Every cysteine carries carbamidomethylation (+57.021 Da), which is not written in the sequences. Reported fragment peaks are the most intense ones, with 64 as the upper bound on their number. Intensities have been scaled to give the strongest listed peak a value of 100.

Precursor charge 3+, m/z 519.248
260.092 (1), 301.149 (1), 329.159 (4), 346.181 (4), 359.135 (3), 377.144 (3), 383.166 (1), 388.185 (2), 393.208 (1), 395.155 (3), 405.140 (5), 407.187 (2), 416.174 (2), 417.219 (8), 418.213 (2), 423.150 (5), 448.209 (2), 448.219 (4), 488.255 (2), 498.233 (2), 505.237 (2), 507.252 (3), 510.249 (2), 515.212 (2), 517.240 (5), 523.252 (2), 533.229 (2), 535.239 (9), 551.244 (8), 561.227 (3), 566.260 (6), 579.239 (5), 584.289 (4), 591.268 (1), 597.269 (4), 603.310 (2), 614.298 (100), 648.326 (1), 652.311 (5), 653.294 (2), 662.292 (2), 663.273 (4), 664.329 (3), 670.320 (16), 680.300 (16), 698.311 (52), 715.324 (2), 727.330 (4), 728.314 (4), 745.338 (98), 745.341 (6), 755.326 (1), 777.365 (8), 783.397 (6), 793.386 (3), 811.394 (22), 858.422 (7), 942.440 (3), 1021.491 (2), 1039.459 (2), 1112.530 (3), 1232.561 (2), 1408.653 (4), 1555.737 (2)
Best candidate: FKGDSYIMGS[Dehydrated]AANGR (prob. 0.90)
PTMs: dehydration on S10
Theoretical neutral mass: 1554.7249 Da
Cleavages seen: 9 of 14
Source protein: Outer membrane autotransporter barrel domain protein (Amuc_0687, B2UPY9)
Position in protein: 870-884
Taxon: Akkermansia muciniphila
Precursor neutral mass: 1554.722 Da
Stretches of unproven order: K2-D4, G9-S10, N13-R15
Identified fragments:
346.18  y3
417.22  y4
488.26  y5
614.30  y7
745.34  y8
858.42  y9
1021.49  y10
1408.65  y14
448.22  b4
698.31  b6
811.39  b7
942.44  b8
329.16  y3-17
597.27  y7-17
727.33  y8-18
728.31  y8-17
517.24  b5-18
680.30  b6-18
793.39  b7-18
670.32  a6
783.40  a7
1555.74  p
301.15  KGD internal
423.15  GDSY internal

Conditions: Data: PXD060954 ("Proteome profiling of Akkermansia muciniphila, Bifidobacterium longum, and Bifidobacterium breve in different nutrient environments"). The material is from Akkermansia muciniphila ATCC BAA-835. Enzyme used for proteolysis: trypsin. Data acquired on timsTOF Pro.